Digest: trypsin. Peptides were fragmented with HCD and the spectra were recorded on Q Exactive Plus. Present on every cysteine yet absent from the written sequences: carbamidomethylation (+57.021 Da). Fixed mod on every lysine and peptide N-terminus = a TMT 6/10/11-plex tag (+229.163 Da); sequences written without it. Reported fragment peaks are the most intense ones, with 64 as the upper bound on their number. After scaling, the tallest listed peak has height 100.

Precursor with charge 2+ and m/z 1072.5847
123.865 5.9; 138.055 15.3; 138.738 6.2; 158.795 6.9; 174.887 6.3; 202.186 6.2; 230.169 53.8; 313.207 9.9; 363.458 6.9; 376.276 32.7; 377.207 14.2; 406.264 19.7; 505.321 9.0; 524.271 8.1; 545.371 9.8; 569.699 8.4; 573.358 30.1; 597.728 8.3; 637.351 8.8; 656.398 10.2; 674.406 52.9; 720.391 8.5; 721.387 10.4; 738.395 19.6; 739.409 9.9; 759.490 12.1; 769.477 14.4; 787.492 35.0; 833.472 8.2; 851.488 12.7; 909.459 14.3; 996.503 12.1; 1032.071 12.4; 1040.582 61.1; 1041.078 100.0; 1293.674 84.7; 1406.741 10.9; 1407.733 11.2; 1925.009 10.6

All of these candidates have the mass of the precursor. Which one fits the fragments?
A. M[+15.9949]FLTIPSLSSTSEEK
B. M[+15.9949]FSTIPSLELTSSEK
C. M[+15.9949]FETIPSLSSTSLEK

Select A (M[+15.9949]FLTIPSLSSTSEEK).

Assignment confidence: near certain, 99%
Peaks accounted for: 230.169 [whole tag]; 376.276 [y1]; 377.207 [b1]; 505.321 [y2]; 524.271 [b2]; 573.358 [b3-CH4SO]; 637.351 [b3]; 674.406 [b4-CH4SO]; 720.391 [b4-H2O]; 721.387 [y4]; 738.395 [b4]; 787.492 [b5-CH4SO]; 833.472 [b5-H2O]; 851.488 [b5]; 909.459 [y6]; 996.503 [y7]; 1040.582 [parent-CH4SO++]; 1041.078 [parent-CH4SO++ iso1]; 1293.674 [y10]; 1406.741 [y11]; 1407.733 [y11 iso1]